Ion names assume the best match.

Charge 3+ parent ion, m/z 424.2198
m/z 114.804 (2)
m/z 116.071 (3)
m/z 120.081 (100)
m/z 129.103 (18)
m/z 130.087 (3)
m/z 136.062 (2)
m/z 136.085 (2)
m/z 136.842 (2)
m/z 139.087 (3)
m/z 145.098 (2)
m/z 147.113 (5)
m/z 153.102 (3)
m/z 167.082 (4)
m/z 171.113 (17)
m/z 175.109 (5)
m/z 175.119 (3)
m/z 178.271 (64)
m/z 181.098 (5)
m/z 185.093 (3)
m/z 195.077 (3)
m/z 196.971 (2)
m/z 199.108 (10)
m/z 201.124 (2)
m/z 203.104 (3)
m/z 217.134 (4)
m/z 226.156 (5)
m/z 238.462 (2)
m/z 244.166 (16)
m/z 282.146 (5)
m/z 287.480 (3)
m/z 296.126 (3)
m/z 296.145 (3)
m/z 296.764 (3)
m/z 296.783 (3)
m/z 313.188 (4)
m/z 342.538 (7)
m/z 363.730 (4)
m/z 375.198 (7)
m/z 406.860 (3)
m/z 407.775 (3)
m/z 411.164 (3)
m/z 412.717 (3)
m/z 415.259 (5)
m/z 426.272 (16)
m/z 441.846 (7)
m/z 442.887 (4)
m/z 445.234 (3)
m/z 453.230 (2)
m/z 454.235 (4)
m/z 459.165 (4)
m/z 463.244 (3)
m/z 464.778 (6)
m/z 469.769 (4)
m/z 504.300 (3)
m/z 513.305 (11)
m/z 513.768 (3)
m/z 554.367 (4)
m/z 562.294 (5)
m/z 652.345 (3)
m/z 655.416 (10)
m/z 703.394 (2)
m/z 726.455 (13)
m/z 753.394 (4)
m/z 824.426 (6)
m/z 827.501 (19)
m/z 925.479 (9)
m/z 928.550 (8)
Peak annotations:
147.113,y1
244.166,y2
411.164,y3
652.345,y5
753.394,y6
824.426,y7
412.717,y7++
925.479,y8
463.244,y8++
513.768,y9++
562.294,y10++
375.198,y10+++
129.103,y1-H2O
130.087,y1-NH3
226.156,y2-H2O
313.188,y3-H3PO4
426.272,y4-H3PO4
554.367,y5-H3PO4
655.416,y6-H3PO4
726.455,y7-H3PO4
363.730,y7-H3PO4++
827.501,y8-H3PO4
454.235,y8-H2O++
928.550,y9-H3PO4
464.778,y9-H3PO4++
513.305,y10-H3PO4++
217.134,a2
171.113,int(PT-CO)
175.109,int(TT-CO)
181.098,int(PT-H2O)
185.093,int(TT-H2O)
199.108,int(PT)
203.104,int(TT)
120.081,imm. F
Best candidate: FPTTATKIS[Phospho]PK
ID confidence: 0.99
Modifications: phosphorylation on S9
Molecular formula: C55H92N13O19P
Precursor error: +0.4 ppm
Bonds covered: 9 of 10
Observed mass: 1269.638 Da

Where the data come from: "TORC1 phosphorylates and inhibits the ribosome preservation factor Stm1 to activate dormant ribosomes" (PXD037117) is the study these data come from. Species listed for the study: Saccharomyces cerevisiae and Homo sapiens. Recorded for this sample: extract: phosphopeptides (Fe(III)-IMAC enrichment). Spectra from Orbitrap Fusion Lumos.